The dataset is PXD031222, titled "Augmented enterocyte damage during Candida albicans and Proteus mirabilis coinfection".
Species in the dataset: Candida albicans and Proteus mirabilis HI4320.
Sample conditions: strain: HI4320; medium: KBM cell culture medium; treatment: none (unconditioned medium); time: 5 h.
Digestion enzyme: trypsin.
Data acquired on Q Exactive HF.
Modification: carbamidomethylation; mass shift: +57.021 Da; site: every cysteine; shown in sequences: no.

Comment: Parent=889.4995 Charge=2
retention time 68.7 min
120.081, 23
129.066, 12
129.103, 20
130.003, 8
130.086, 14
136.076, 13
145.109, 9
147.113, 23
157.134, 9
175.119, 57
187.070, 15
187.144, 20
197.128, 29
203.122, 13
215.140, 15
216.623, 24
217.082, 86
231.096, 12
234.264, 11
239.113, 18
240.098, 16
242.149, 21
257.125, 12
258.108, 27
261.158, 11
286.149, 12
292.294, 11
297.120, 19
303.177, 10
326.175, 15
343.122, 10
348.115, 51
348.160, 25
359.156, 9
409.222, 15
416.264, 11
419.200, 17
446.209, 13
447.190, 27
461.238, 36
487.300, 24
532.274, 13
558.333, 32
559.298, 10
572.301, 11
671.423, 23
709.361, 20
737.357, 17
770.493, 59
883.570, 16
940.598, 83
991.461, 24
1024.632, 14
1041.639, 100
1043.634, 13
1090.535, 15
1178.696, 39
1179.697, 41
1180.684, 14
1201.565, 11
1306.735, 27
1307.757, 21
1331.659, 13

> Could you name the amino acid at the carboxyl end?
Arginine (R)

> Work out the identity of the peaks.
GA internal (129.066), y1 (175.119), a2 (187.144), b2-H2O (197.128), b2 (215.140), TE internal (231.096), HT internal (239.113), EQ-H2O internal (240.098), LQ internal (242.149), QGA internal (257.125), EQ internal (258.108), y2-NH3 (286.149), y2 (303.177), b3-H2O (326.175), TEQ internal (359.156), HTGI internal (409.222), y3 (416.264), y4 (487.300), y5 (558.333), y6 (671.423), a7 (709.361), b7 (737.357), y7 (770.493), y8 (883.570), y9 (940.598), y10-NH3 (1024.632), y10 (1041.639), b11-NH3 (1090.535), y11 (1178.696), y11 13C (1179.697), y13 (1306.735)

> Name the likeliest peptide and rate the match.
#1 LTEQGAHTGIVIAALQR | 99%

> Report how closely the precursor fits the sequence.
Computed m/z 889.4996, giving -0.1 ppm error.

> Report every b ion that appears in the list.
b2 and b7.

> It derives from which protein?
Tellurite resistance protein (terZ, B4EW76, Proteus mirabilis), residues 146 to 162.